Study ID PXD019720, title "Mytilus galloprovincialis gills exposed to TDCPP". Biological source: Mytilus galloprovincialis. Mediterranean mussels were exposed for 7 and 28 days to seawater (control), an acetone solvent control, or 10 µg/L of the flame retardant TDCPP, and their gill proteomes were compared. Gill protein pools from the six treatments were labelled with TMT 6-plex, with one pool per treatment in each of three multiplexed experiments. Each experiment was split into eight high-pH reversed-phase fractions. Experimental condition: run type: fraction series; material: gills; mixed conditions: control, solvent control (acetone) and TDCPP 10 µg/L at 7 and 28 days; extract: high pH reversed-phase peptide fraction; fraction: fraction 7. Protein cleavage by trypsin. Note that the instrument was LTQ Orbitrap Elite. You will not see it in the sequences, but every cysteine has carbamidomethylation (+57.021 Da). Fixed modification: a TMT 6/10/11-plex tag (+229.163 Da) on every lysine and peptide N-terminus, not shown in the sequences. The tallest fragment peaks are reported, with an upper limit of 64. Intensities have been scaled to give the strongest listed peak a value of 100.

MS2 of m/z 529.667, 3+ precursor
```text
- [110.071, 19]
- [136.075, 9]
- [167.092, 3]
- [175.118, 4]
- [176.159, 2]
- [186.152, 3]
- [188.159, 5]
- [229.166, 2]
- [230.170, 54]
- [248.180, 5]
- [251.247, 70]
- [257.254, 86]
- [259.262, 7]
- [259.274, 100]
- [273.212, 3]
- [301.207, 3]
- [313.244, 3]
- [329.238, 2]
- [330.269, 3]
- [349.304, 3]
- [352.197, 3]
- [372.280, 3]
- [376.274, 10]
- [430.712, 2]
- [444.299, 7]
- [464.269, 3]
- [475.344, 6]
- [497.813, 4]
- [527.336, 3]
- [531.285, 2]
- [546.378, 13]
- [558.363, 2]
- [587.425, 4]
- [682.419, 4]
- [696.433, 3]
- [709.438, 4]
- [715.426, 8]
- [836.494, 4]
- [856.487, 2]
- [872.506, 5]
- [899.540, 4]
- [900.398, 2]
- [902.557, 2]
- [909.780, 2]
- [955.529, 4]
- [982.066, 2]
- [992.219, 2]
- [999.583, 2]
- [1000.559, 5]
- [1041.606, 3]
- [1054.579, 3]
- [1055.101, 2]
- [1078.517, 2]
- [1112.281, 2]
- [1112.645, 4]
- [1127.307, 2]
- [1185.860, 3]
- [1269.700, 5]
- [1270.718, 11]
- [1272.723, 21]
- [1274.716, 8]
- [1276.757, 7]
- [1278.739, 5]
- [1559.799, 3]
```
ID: KQYYAVK [fairly high, 90%]
Formula: C67[13C]12H126N13[15N]3O17
Calculated monoisotopic mass: 1585.9800 Da
Bonds covered: 6 of 6
Species: Mytilus galloprovincialis
Precursor neutral mass: 1585.979 Da
Residues whose order the peaks leave open: none
Peak annotations: 376.27 (y1+); 475.34 (y2+); 546.38 (y3+); 709.44 (y4+); 872.51 (y5+); 1000.56 (y6+); 587.43 (b1+); 1041.61 (b4+); 1112.65 (b5+); 136.08 (Imm-Y); 230.17 (whole tag)